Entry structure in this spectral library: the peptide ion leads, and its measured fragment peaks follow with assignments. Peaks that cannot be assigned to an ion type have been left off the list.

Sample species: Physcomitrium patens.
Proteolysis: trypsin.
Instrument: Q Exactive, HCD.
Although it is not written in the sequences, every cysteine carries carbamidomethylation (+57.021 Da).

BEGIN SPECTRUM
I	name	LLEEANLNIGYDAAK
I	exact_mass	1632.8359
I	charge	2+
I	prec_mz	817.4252
productMz 199.181, y 999, annotation a2+;
productMz 227.174, y 936, annotation b2+;
productMz 624.295, y 688, annotation y6+;
productMz 851.417, y 674, annotation y8+;
productMz 129.103, y 494, annotation y1-H2O+;
productMz 1149.586, y 410, annotation y11+;
productMz 964.518, y 374, annotation y9+;
productMz 737.391, y 361, annotation y7+;
productMz 1078.544, y 359, annotation y10+;
productMz 289.186, y 319, annotation y3+;
productMz 201.125, y 281, annotation y2-NH3+
END SPECTRUM
Estimated confidence: 99%

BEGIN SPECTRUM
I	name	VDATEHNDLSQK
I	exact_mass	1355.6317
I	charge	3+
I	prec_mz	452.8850
productMz 173.128, y 999, annotation internal-LS-CO;
productMz 129.102, y 697, annotation y1-H2O+;
productMz 629.290, y 613, annotation y11++;
productMz 110.072, y 429, annotation imm(H);
productMz 147.113, y 419, annotation y1+;
productMz 187.108, y 411, annotation a2+;
productMz 215.103, y 339, annotation b2+;
productMz 130.086, y 320, annotation y1-NH3+;
productMz 841.422, y 305, annotation y7+;
productMz 571.776, y 301, annotation y10++;
productMz 421.212, y 299, annotation y7++;
productMz 704.359, y 257, annotation y6+;
productMz 536.259, y 218, annotation y9++;
productMz 159.076, y 209, annotation internal-DA-CO;
productMz 362.203, y 209, annotation y3+;
productMz 475.288, y 202, annotation y4+;
productMz 562.768, y 195, annotation y10-H2O++;
productMz 258.145, y 193, annotation a3+;
productMz 620.283, y 188, annotation y11-H2O++;
productMz 187.071, y 181, annotation internal-DA;
productMz 101.071, y 153, annotation imm(Q);
productMz 275.171, y 125, annotation y2+;
productMz 970.468, y 122, annotation y8+;
productMz 527.249, y 109, annotation y9-H2O++;
productMz 267.109, y 108, annotation internal-EH;
productMz 477.231, y 103, annotation y8-H2O++ 13C;
productMz 257.160, y 102, annotation y2-H2O+;
productMz 270.108, y 101, annotation internal-DAT-H2O;
productMz 485.733, y 94, annotation y8++;
productMz 476.728, y 92, annotation y8-H2O++;
productMz 249.099, y 91, annotation internal-EH-H2O;
productMz 102.055, y 91, annotation imm(E);
productMz 590.312, y 90, annotation y5+;
productMz 687.331, y 73, annotation y6-NH3+;
productMz 173.093, y 73, annotation y3-NH3++;
productMz 231.098, y 67, annotation internal-TE;
productMz 288.119, y 67, annotation internal-DAT;
productMz 201.123, y 57, annotation internal-LS
END SPECTRUM
Estimated confidence: 99%